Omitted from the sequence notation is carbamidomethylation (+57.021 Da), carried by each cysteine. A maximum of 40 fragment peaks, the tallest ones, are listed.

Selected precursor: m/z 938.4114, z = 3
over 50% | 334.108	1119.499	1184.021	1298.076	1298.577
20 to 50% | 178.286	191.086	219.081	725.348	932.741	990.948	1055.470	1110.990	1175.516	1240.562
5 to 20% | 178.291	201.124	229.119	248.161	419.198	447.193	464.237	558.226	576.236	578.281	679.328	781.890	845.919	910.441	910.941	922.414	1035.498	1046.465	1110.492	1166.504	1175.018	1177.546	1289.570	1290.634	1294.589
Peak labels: 191.086 -> a2; 201.124 -> int(DL-28); 219.081 -> b2; 229.119 -> int(DL); 248.161 -> y2; 334.108 -> b3; 419.198 -> a4; 447.193 -> b4; 464.237 -> y4; 558.226 -> b5-18; 576.236 -> b5; 578.281 -> y5; 679.328 -> y6; 725.348 -> y12^2; 781.890 -> y13^2; 910.941 -> y15^2; 922.414 -> y8; 932.741 -> parent-17^3; 990.948 -> y16^2; 1035.498 -> y9; 1046.465 -> y17-18^2; 1055.470 -> y17^2; 1110.492 -> y18-18^2; 1110.990 -> y18-17^2; 1119.499 -> y18^2; 1166.504 -> b19-18^2; 1175.018 -> y19-18^2; 1175.516 -> y19-18^2 M+1; 1184.021 -> y19^2; 1240.562 -> y20^2; 1289.570 -> y21-17^2; 1298.076 -> y21^2; 1298.577 -> y21^2 M+1
Match: SMDLEQECEQ[Deamidated]LREELNETNSETK
Certainty: 85%
Calculated mass: 2812.2015 Da; Precursor error: +3.9 ppm; Bonds covered: 15 of 22; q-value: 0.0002; Protein match: DNA-directed RNA polymerase subunit beta' (rpoC, P0A8T8); Location: 191-213; Organism: Escherichia coli; Observed mass: 2812.212 Da; Residues whose order the peaks leave open: S1-M2, E9-Q10, R12-E14, N16-E17, S20-E21, T22-K23

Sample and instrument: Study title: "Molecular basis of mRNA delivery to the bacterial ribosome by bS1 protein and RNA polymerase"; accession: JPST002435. This sample is of Escherichia coli origin. Recorded for this sample: fraction: peptide SEC fraction 8. Digestion was done with trypsin. The spectra come from Orbitrap Fusion Lumos, and fragmentation was by HCD.